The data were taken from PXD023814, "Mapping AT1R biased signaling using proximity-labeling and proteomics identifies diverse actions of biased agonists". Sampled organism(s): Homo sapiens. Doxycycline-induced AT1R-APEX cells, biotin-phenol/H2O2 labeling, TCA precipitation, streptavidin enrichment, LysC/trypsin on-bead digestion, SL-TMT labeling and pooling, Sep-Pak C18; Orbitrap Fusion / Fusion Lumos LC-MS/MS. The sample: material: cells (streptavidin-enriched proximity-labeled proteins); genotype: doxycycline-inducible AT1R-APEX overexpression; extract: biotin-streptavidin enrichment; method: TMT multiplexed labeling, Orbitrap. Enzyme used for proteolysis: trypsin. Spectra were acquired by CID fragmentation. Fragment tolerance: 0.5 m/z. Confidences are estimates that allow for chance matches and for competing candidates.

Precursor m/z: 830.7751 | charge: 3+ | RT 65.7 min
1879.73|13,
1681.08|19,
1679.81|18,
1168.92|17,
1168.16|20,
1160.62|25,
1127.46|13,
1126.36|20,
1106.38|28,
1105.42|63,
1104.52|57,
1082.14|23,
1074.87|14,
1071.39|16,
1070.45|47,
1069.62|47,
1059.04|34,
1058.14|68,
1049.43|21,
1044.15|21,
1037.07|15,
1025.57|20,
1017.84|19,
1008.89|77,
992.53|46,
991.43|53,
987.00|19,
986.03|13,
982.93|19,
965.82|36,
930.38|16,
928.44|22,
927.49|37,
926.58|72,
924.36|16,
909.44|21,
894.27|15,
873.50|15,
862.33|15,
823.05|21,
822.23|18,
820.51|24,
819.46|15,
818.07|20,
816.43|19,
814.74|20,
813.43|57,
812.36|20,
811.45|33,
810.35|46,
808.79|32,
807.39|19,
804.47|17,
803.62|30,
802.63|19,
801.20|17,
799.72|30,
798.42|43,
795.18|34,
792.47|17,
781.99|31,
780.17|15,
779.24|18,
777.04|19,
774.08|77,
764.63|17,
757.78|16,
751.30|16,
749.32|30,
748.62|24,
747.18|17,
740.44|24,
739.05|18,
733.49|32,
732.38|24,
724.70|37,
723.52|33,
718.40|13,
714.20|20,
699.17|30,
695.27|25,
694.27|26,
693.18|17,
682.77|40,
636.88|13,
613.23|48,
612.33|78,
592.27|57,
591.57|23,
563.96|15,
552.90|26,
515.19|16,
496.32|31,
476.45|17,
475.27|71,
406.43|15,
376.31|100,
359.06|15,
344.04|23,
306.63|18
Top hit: [+229.1629]-VEGPSEYIMETVDAQHVK[+229.1629]
Estimated probability: 0.99
Mods: a TMT 6/10/11-plex tag on the N-terminus and a TMT 6/10/11-plex tag on K18 | Calculated mass: 2489.2878 Da | Precursor mass error: +6.3 ppm | Matched intensity: 38% | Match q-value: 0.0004 | Protein: SH2B adapter protein 1 (SH2B1, Q9NRF2) | Observed mass: 2489.303 Da | Order not shown by the fragments: V1-G3, P4-Y7, M9-E10, Q15-H16
Labelled peaks: 306.63 y3++ or b4++ | 376.31 y1 | 406.43 y5++ | 475.27 y2 | 476.45 y2 13C | 515.19 b3 | 552.90 b8++ | 563.96 y8++ | 612.33 y3 or b4 | 682.77 b10++ | 694.27 y10++ | 733.49 b11++ | 740.44 y4 | 774.08 b12-H2O++ | 810.35 b6-H2O | 811.45 y5 | 812.36 y5 13C | 823.05 y12-H2O++ | 909.44 y6-NH3 | 926.58 y6 | 927.49 y6 13C | 991.43 b7 | 1008.89 b16++ | 1025.57 y7 | 1058.14 b17++ | 1104.52 b8 | 1679.81 b13